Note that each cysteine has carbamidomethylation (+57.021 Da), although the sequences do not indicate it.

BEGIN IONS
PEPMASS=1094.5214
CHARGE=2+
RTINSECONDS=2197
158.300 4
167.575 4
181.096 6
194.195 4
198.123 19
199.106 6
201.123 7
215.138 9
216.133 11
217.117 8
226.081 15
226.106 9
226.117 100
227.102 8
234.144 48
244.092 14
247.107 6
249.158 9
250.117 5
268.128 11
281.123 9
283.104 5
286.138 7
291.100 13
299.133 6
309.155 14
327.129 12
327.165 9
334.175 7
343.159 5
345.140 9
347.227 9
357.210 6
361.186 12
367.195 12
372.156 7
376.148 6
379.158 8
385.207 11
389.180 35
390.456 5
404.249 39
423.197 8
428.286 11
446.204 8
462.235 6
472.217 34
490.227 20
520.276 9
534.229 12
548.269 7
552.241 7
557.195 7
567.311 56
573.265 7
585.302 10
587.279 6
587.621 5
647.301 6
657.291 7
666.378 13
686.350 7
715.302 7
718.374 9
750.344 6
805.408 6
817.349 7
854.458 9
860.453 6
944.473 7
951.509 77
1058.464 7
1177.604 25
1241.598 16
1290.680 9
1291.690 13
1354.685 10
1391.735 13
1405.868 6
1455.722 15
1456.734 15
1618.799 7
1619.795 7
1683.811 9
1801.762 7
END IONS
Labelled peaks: y2+ (234.144); y3+ (347.227); y4+ (404.249); y5+ (567.311); y6+ (666.378); y8+ (854.458); y9+ (951.509); y11+ (1241.598); y12+ (1354.685); y13+ (1455.722); y14+ (1618.799); b2+ (244.092); b3+ (345.140); y2-H2O+ (216.133); y2-NH3+ (217.117); y11-CH4SO+ (1177.604); y12-CH4SO+ (1290.680); y13-CH4SO+ (1391.735); b2-H2O+ (226.081); b3-H2O+ (327.129); b5-H2O+ (552.241); b6-H2O+ (715.302); internal PST-H2O (268.128); internal PST (286.138); internal TPQ-H2O (309.155); internal TPQ (327.165); internal YGI (334.175); internal PSTV (385.207); internal PQY (389.180); internal TPQY (490.227); internal PSTVY (548.269); internal PQYTIM[+15.9949] (750.344); y12-CH4SO+ isotope (1291.690); y13+ isotope (1456.734); y14+ isotope (1619.795)
Putative IDs:
#1 ENTPQYTIM[+15.9949]E[+14.0157]PSTVYGISK: good, 90%
Modified residues: oxidation on M9 and methylation on E10; Chemical formula: C96H150N22O34S; Bonds covered: 13 of 18; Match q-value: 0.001; Protein match: NAD-dependent epimerase/dehydratase (Fjoh_1200, A5FKP2); Protein positions: 129-147; Organism: Flavobacterium johnsoniae; Observed mass: 2187.028 Da; Order not fixed by the main ion series: E1-N2, P4-Q5, M9-E10, S12-T13, S18-K19

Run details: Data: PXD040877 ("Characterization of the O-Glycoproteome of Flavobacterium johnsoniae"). Sample source (organism): Flavobacterium johnsoniae UW101. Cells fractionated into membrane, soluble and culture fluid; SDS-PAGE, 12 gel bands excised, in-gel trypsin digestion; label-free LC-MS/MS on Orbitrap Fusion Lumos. Conditions of this sample: strain: UW101; material: soluble fraction; extract: SDS-PAGE gel bands, trypsin digest. Protein digestion was performed with trypsin. The peptides were measured on Orbitrap Fusion Lumos.